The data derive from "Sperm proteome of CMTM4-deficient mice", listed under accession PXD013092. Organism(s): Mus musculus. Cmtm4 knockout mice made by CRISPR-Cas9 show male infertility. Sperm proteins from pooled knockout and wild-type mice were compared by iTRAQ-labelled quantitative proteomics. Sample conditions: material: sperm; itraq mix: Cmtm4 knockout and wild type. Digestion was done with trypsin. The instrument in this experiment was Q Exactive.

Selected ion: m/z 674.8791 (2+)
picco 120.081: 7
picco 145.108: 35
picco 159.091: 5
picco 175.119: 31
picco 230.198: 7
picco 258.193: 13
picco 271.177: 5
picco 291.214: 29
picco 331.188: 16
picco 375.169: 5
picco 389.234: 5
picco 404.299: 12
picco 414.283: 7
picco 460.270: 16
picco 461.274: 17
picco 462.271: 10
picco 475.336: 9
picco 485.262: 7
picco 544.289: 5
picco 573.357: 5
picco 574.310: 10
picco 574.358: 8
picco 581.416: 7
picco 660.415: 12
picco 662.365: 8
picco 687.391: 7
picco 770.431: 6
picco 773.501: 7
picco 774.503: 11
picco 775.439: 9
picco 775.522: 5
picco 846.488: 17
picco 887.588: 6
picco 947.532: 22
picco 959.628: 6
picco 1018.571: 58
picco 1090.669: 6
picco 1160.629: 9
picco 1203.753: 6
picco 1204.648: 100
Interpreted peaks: 1018.57 [y9], 145.11 [tag ion], 175.12 [y1], 947.53 [y8], 846.49 [y7], 331.19 [b1], 574.31 [b4], 662.37 [y5], 485.26 [b3-H2O], 687.39 [b5], 770.43 [b6-H2O], 544.29 [y4-NH3], 159.09 [imm(W)], 375.17 [internal LTC[Carbamidomethyl]], 271.18 [y2-NH3]
Leading candidate: [iTRAQ4plex]-WATALTC[Carbamidomethyl]LLR (very high, 99%)
PTMs: an iTRAQ 4-plex tag on the N-terminus and carbamidomethylation on C7 | Formula: C58[13C]3H101N16[15N]O15S | Precursor mass error: -1.4 ppm | Share of listed intensity explained: 42% | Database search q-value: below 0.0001 | Protein match: Sphingosine kinase 2 (Sphk2, Q9JIA7) | Order not fixed by the main ion series: T6-L9